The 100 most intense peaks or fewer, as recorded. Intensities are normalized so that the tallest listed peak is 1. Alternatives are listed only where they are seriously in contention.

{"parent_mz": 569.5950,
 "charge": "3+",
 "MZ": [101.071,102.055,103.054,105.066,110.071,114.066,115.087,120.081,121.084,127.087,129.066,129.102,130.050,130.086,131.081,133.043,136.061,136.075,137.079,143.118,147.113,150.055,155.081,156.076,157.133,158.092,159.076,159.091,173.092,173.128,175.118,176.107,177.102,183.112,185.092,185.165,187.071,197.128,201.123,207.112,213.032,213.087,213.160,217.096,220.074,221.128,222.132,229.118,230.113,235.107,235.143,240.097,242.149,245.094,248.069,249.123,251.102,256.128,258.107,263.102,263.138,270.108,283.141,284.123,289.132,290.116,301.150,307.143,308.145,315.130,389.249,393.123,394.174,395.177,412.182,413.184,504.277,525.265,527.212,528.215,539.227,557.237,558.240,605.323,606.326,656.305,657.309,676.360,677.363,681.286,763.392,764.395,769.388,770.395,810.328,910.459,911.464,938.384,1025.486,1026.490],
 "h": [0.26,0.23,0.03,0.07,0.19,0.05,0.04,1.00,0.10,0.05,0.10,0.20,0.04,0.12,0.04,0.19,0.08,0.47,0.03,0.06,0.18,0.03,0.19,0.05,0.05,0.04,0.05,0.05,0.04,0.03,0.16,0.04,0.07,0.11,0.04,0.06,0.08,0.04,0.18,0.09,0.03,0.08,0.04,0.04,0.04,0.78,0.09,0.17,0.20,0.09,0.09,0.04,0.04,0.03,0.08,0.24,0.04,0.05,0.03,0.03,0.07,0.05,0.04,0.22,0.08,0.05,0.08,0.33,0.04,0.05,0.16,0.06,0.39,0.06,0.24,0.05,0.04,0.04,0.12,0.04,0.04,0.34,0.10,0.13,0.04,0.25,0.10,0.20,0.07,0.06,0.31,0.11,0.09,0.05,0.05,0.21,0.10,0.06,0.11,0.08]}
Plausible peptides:
* TFYDPGEQIVYSC(cam)K, probability 99%
Modifications: carbamidomethylation on C13 | Chemical formula: C77H111N17O25S | Calculated monoisotopic mass: 1705.7658 Da | Error: -1.5 ppm | Source protein: Beta-2-glycoprotein 1 (Apoh, A6HK92) | Protein positions: 39-52 | Protein's organism: Rattus norvegicus | Residues the ladder does not order: T1-F2, P5-G6
Peak annotations: 101.071: imm Q; 102.055: imm E; 120.081: imm F; 121.084: imm F 13C; 127.087: int PG-CO; 129.102: y1-H2O; 130.086: y1-NH3; 133.043: imm C(cam); 136.075: imm Y; 137.079: imm Y 13C; 147.113: y1; 155.081: int PG; 159.076: int GE-CO; 185.092: int DP-CO; 185.165: int IV-CO; 187.071: int GE; 213.087: int DP; 213.160: int IV; 220.074: int SC(cam)-CO; 221.128: a2; 222.132: a2 13C; 230.113: int EQ-CO; 235.143: int VY-CO; 240.097: int EQ-H2O; 242.149: int QI; 248.069: int SC(cam); 249.123: b2; 251.102: int YS; 258.107: int EQ; 263.138: int VY; 270.108: int DPG; 284.123: int PGE; 289.132: y2-H2O; 290.116: y2-NH3; 307.143: y2; 308.145: y2 13C; 315.130: int GEQ; 394.174: y3; 395.177: y3 13C; 412.182: b3; 413.184: b3 13C; 504.277: int QIVY; 525.265: int PGEQI; 527.212: b4; 528.215: b4 13C; 539.227: y4-H2O; 557.237: y4; 558.240: y4 13C; 656.305: y5; 657.309: y5 13C; 681.286: b6; 769.388: y6; 770.395: y6 13C; 810.328: b7; 938.384: b8

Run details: The biological material was derived from Rattus norvegicus. Recorded for this sample: method: nanoLC-MS/MS, data-dependent acquisition, label-free. The enzyme used for digestion was trypsin.